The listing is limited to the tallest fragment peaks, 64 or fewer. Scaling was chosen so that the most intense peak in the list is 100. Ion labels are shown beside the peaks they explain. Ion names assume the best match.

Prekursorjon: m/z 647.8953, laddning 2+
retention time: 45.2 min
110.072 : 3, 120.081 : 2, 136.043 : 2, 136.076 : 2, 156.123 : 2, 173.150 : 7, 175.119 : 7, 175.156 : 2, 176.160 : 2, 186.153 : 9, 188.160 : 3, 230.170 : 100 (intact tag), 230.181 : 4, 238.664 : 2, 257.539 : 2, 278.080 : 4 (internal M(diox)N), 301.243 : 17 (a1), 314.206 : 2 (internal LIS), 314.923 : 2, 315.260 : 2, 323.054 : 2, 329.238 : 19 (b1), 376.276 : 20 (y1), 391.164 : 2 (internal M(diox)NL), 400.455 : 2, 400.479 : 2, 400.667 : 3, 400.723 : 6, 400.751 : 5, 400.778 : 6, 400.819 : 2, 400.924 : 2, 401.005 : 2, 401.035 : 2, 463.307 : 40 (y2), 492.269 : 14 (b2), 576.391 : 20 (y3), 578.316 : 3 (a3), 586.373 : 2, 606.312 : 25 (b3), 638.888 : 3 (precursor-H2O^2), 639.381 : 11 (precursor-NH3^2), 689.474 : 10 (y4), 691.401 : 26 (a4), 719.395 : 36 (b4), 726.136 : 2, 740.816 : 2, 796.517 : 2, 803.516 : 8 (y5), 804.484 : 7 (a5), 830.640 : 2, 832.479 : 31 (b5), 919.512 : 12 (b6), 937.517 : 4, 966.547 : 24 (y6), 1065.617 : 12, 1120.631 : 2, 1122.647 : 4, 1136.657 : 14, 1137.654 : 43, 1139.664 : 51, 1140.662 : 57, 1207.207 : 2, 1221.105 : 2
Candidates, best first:
- (tmt)-VM(diox)NLISK(tmt) | 90%
Modifications: a TMT 6/10/11-plex tag on the N-terminus, dioxidation on M2 and a TMT 6/10/11-plex tag on K7; Chemical formula: C51[13C]8H105N11[15N]2O16S; Bond coverage: 6 of 6; Source protein: Hsc70-interacting protein (St13, P50503); Residues: 353-359; Taxon: Rattus norvegicus

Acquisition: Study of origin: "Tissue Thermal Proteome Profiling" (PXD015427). organism=Rattus norvegicus. Digestion was done with trypsin. MS2 spectra: HCD, acquired on Q Exactive.